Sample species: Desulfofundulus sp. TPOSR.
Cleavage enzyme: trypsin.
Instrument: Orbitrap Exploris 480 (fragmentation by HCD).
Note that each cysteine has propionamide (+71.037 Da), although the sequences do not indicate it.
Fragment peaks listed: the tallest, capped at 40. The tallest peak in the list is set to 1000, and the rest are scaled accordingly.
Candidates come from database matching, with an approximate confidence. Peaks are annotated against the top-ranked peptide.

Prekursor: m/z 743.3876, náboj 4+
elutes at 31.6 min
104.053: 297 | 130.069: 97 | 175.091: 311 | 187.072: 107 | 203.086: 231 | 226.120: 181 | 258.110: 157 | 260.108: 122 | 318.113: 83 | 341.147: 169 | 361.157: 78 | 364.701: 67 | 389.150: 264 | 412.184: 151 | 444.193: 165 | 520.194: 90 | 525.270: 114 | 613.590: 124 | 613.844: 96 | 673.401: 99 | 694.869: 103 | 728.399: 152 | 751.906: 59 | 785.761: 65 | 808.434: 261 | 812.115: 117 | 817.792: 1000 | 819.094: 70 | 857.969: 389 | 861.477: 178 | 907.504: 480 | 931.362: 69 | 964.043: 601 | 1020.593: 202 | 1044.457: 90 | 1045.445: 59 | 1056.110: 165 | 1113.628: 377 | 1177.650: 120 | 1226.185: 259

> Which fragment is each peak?
y6: 673.401
y13^2: 694.869
y15^2 +NL: 808.434
y16^2 +V: 857.969
y17^2 +V: 907.504
y18^2 +I: 964.043
y19^2 +I: 1020.593
y20^2 +A: 1056.110
y21^2 +D: 1113.628
y22^2 +Q: 1177.650
y23^2 +P: 1226.185
y23^3: 817.792
y24^3 +M: 861.477
b2 +MA: 203.086
b3 +G: 260.108
b4 +E: 389.150
b5 +M: 520.194
b9: 931.362
b10 +I: 1044.457
y11-H2O^2: 613.844
a2: 175.091
a4: 361.157
int GE: 187.072
int PQ: 226.120
int AGE: 258.110
int GEM: 318.113
int PQD: 341.147
int PQDA: 412.184
int PQDAI: 525.270
M immonium: 104.053

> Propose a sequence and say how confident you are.
MAGEMPQDAIIVVNLSGRGDKDVQTVAR - very high, 99%

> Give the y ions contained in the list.
y6, y13, y15, y16, y17, y18, y19, y20, y21, y22, y23 and y24.

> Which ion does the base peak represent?
Assignment for m/z 817.792: y23^3, i.e. the last 23 residues (PQDAIIVVNLSGRGDKDVQTVAR), charge 3+.

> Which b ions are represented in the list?
b2, b3, b4, b5, b9 and b10.

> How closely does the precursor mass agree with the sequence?
Referenced to the computed m/z of 743.3838, the error is +5.1 ppm.